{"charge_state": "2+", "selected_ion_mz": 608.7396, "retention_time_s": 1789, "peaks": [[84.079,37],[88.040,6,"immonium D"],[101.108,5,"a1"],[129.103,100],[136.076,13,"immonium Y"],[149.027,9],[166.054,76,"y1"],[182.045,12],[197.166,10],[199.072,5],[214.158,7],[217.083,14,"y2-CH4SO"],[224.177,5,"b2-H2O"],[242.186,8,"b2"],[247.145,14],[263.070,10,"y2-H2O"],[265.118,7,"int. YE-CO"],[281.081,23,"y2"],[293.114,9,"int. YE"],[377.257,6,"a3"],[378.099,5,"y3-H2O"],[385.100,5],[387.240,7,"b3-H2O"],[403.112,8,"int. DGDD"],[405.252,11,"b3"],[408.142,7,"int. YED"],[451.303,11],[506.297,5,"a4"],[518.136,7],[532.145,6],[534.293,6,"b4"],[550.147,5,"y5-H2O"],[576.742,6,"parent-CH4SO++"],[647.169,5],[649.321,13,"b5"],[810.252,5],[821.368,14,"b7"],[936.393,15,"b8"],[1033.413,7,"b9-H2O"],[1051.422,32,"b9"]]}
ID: KIYEDGDDDM[Oxidation] 99%
Calculated monoisotopic mass: 1215.4601 Da
Error: +3.7 ppm
Share of listed intensity explained: 58%
Backbone bonds with an ion: 7 of 9
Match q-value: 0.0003
Taxon: Homo sapiens
Order not shown by the fragments: K1-I2, G6-D7

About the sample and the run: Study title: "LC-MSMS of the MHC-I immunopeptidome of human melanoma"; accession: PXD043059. Derived from Homo sapiens. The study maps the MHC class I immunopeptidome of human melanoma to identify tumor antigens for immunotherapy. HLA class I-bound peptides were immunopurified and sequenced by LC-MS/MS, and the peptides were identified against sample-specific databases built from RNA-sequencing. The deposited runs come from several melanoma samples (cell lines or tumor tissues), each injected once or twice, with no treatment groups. Conditions of this sample: extract: MHC class I immunoprecipitated peptides. The peptides went into the measurement without being digested by a protease. Measured on orbitrap.